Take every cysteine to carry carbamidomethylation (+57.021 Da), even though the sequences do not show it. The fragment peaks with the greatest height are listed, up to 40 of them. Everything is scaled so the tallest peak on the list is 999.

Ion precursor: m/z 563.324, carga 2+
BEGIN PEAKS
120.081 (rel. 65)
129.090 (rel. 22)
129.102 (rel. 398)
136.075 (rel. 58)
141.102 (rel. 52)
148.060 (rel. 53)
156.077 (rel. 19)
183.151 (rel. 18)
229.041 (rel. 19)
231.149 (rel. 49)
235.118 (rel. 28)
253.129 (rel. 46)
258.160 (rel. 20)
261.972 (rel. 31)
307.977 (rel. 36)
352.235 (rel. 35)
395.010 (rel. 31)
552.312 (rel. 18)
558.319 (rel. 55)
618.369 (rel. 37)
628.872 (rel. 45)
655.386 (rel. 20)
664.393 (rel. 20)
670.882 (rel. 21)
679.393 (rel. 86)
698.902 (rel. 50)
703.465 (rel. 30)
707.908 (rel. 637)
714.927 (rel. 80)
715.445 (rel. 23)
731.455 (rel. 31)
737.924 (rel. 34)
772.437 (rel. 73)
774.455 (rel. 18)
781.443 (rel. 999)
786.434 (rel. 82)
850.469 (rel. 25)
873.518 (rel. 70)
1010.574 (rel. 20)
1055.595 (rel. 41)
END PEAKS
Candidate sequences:
1. KFGTINIVHP: 0.90
Organism: Homo sapiens
Stretches of unproven order: K1-F2, G3-I7
Fragment assignments:
mz,ion
120.08,imm F
235.12,y2-H2O
253.13,y2
258.16,b2-H2O
774.46,b7
850.47,y8
873.52,b8
1010.57,b9

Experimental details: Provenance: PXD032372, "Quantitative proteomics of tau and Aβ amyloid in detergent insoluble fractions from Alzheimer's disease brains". Organism: Homo sapiens. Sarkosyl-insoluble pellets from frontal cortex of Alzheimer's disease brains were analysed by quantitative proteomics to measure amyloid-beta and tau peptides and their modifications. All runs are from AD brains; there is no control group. Sample conditions: material: frontal cortex; clinical group: Alzheimer's disease. The digest was prepared with Lys-N. Mass spectrometer: Orbitrap Eclipse. Fragmentation method: HCD.